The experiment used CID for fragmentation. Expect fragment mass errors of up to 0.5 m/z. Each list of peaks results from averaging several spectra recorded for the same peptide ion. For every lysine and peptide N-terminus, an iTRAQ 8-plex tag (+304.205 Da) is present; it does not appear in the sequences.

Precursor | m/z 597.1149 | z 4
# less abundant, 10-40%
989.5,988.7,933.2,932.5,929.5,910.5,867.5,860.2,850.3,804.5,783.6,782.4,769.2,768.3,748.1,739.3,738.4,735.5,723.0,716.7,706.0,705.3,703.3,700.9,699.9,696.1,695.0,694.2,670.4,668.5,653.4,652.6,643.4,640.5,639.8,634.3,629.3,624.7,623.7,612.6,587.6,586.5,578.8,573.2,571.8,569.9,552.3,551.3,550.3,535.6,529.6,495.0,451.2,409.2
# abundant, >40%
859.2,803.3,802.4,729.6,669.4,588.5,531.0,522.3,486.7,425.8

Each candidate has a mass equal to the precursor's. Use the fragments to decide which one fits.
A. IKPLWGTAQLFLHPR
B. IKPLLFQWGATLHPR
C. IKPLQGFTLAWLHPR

A fits best. Ion matches (b and y): 19 for A, 12 for B and 11 for C.

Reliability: high, 99%
Assignments: 409.2 y3; 425.8 b2 2+; 522.3 y4; 531.0 b4 2+; 652.6 b6 2+; 669.4 y5; 670.4 y5 iso1; 738.4 b8 2+; 782.4 y6; 783.6 y6 iso1; 802.4 b9 2+; 859.2 b10 2+; 910.5 y7; 932.5 b11 2+